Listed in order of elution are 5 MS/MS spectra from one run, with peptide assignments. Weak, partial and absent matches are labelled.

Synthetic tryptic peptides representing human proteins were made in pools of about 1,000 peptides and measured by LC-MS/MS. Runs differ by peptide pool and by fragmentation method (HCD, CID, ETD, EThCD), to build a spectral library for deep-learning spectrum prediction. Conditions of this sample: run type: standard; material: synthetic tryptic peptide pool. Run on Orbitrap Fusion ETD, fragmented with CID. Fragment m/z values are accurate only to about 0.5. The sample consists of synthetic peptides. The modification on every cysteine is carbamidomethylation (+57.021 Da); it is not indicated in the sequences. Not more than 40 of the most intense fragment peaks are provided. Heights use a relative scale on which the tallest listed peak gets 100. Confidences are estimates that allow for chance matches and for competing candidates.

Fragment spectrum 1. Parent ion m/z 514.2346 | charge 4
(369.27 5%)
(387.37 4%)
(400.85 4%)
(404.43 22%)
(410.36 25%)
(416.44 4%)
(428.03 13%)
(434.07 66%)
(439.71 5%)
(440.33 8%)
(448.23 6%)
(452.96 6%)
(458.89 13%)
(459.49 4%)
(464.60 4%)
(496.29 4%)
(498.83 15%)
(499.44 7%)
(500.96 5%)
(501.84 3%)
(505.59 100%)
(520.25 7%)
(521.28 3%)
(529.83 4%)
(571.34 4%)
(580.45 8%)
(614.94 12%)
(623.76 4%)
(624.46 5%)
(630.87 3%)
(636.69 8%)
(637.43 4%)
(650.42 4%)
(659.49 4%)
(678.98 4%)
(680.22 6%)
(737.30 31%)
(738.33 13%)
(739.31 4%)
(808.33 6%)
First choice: ASQHHGASPGAGTSAGCPFEK, 90%
Termini: one end was not made by the enzyme; Residues whose order the peaks leave open: A1-G12, P18-K21
Ion assignments:
b16 3+	458.89
y9 2+	498.83
y4	520.25
y4 M+1	521.28
b12 2+	529.83
b13 2+	580.45
b14-H2O 2+	614.94
b14 2+	623.76
y5	680.22
y6	737.30
y6 M+1	738.33
y7	808.33

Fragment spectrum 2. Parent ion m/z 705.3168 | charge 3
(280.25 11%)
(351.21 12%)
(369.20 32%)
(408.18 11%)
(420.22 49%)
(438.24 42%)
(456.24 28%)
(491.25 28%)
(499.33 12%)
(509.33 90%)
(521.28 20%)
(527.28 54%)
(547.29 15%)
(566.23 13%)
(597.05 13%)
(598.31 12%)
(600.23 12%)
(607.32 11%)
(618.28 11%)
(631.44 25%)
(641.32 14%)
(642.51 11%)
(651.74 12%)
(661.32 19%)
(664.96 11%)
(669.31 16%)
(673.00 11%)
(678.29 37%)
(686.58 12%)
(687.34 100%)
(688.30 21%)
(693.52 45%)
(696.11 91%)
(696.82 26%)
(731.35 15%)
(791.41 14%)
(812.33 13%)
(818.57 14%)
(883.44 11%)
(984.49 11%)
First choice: ASASGHMSTAQTTAM[+15.9949]VSGGMSK, 85%
Residues whose order the peaks leave open: A1-S4, G5-S8, T9-T12, M15-V16, G18-K22
Ion assignments:
y6	566.23
y18 3+	600.23
y12 2+ or b13-H2O 2+	607.32
b14 2+	651.74
y14 2+	693.52
y8	812.33
b17 2+	818.57
y9	883.44
y10	984.49

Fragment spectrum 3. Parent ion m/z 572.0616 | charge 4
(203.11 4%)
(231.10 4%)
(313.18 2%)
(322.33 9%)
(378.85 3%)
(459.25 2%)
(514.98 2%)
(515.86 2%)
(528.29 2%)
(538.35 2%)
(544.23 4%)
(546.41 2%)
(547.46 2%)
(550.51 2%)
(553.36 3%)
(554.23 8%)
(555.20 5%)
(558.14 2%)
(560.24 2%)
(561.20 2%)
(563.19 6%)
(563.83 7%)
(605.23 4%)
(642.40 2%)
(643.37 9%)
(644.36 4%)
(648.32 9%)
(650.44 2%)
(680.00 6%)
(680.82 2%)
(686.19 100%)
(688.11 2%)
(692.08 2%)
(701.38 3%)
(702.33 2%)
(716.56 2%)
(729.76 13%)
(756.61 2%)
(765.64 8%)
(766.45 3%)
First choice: VMLETYNHLVSLEIPSSKPK, 90%
Termini: one end was not made by the enzyme; Residues whose order the peaks leave open: E4-E13, S16-K20
Ion assignments:
a2	203.11
b2	231.10
y6 2+	322.33
y7 2+	378.85
y5	546.41
y6	643.37
y17 3+	648.32
y18 3+	686.19
y19 3+	729.76
b13 2+	765.64

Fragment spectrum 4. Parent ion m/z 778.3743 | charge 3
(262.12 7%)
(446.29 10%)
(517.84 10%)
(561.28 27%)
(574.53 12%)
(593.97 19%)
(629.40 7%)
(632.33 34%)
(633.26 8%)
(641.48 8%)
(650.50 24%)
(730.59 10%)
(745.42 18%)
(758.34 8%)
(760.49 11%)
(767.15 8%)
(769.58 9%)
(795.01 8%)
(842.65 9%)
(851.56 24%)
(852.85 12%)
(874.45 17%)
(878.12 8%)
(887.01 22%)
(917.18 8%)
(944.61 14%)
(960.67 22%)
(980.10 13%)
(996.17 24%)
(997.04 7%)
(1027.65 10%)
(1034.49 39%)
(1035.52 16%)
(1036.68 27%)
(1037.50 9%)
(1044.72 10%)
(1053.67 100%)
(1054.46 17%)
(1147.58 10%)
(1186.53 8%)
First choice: NLDASKEN[+0.9840]GAGQICELADALSR, 80%; NLDASKENGAGQ[+0.9840]ICELADALSR, 10%
The peaks do not settle the modification site.
Ion assignments for the leading candidate:
y2	262.12
y4	446.29
y9 2+	517.84
y5	561.28
y10 2+	574.53
b12 2+	593.97
b6	629.40
y6	632.33
y6 M+1	633.26
b13-H2O 2+	641.48
b13 2+	650.50
b14 2+	730.59
y7	745.42
b7	758.34
b15 2+	795.01
b16 2+	851.56
y16 2+	852.85
y8	874.45
b17-H2O 2+	878.12
b17 2+	887.01
y17 2+	917.18
b18 2+	944.61
y18 2+	960.67
b19 2+	980.10
y19 2+	996.17
b20-H2O 2+	1027.65
y9	1034.49
y9 M+1	1035.52
b20 2+	1036.68
y20-H2O 2+	1044.72
y20 2+	1053.67
y10	1147.58
b12	1186.53

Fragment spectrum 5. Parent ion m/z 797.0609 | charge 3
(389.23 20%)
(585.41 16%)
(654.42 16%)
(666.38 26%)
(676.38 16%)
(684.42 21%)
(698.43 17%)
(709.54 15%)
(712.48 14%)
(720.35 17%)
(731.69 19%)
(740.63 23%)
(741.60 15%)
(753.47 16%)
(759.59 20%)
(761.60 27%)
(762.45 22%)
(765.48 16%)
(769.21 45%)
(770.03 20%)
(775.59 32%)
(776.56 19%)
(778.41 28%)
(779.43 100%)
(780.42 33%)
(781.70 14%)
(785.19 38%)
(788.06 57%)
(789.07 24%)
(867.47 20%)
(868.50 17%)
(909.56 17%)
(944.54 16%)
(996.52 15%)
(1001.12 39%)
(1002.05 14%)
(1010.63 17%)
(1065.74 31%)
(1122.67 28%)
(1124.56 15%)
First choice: LEEKTAAYDIMQEFM[+15.9949]ALELK, 90%
Termini: one end was not made by the enzyme; Residues whose order the peaks leave open: E2-M11, M15-A16, L19-K20
Ion assignments:
y3	389.23
b6-H2O	654.42
y6	720.35
y19 3+	759.59
y7	867.47
b16 2+	944.54
y8	996.52
b17 2+	1001.12
b18 2+	1065.74
y9	1124.56